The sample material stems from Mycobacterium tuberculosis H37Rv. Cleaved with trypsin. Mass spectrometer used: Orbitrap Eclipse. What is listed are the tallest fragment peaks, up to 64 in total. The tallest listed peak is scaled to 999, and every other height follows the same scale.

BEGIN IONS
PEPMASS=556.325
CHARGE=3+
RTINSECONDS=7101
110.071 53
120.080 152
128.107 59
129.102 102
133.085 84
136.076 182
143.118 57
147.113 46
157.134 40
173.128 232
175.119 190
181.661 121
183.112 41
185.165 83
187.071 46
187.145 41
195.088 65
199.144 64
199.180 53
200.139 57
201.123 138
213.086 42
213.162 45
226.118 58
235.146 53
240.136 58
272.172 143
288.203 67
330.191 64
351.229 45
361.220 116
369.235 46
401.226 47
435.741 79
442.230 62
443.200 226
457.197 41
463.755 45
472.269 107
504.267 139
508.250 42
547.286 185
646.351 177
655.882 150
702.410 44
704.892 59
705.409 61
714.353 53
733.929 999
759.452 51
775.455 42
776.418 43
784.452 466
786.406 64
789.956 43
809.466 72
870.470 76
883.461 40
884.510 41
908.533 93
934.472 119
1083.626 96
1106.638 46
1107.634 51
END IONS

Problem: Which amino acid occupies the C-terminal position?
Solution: Arginine, written R.

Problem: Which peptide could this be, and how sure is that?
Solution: VTGVARPGAVLVADSVR (confidence 99%)

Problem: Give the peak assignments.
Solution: y1+ at 175.119; y3+ at 361.220; y5+ at 547.286; y6+ at 646.351; y11+ at 1083.626; y13++ at 655.882; y14++ at 705.409; y15++ at 733.929; y16++ at 784.452; b2+ at 201.123; b9+ at 809.466; b10+ at 908.533; y16-H2O++ at 775.455; b2-H2O+ at 183.112; b3-H2O+ at 240.136; a2+ at 173.128; int(VL-CO) at 185.165; int(AD) at 187.071; int(VL) at 213.162; int(PGA) at 226.118

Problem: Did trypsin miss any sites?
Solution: Missed cleavages: none.

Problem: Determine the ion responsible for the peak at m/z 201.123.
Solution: What appears at m/z 201.123 is b2+, namely the first 2 residues (VT), charge 1+.

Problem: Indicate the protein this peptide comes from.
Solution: pH-sensitive adenylate cyclase Rv1264 (Rv1264, P9WMU9), residues 324 to 340.